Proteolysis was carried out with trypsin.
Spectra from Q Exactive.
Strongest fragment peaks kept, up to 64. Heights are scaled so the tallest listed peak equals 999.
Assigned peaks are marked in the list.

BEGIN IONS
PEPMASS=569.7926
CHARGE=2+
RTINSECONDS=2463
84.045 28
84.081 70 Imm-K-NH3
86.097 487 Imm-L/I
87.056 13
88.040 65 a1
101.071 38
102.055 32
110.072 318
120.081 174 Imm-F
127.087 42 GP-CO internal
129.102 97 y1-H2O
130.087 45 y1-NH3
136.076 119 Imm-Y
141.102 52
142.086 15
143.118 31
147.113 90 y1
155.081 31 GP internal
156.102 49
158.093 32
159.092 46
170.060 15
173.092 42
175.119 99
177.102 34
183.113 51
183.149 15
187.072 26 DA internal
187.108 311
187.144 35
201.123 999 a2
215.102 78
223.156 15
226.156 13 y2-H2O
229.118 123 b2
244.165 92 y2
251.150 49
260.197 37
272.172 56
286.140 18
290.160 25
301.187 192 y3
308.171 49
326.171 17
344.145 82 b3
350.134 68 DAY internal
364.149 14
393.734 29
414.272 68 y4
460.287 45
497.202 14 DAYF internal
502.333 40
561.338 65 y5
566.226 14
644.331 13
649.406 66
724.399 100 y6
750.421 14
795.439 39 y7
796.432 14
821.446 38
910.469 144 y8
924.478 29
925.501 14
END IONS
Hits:
* DIDAYFLGPK: 50%
* DLDAYFLGPK: 50%
Observed mass: 1137.571 Da